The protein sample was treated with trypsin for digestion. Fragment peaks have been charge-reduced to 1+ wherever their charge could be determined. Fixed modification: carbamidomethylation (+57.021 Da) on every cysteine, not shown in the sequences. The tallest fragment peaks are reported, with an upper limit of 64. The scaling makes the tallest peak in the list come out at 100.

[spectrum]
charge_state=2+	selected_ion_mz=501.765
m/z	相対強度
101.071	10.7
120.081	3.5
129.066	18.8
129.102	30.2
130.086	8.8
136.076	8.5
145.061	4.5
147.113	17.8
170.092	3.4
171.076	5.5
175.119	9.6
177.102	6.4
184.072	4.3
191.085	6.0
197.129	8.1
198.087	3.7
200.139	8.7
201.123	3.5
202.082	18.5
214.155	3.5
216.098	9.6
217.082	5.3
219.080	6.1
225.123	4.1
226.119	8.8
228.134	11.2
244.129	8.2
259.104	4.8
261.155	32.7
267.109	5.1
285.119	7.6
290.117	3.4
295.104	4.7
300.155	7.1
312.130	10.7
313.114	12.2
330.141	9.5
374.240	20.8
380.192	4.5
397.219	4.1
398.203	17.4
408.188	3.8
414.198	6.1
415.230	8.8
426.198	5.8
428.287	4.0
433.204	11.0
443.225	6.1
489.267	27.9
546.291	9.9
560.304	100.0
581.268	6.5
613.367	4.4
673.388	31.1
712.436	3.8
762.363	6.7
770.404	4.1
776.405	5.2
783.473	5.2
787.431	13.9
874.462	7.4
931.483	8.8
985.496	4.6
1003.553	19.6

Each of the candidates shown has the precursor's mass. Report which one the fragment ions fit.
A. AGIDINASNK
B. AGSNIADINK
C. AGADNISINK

B; AGSNIADINK. The counts of b and y ions that match are 5 for A, 13 for B and 6 for C.

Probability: 0.99
Fragment matches: {"a2": 101.071, "b2": 129.066, "y1-H2O": 129.102, "y1-NH3": 130.086, "internal GS": 145.061, "y1": 147.113, "internal SN-H2O": 184.072, "b3-H2O": 198.087, "internal NI-CO": 200.139, "internal SN": 202.082, "b3": 216.098, "internal NI": 228.134, "y2-NH3": 244.129, "internal GSN": 259.104, "y2": 261.155, "internal IAD": 300.155, "b4-H2O": 312.130, "b4-NH3": 313.114, "b4": 330.141, "y3": 374.240, "internal NIAD": 414.198, "a5": 415.230, "b5-NH3": 426.198, "b5": 443.225, "y4": 489.267, "y5": 560.304, "y6": 673.388, "y7-NH3": 770.404, "y7": 787.431, "y8": 874.462, "y9": 931.483}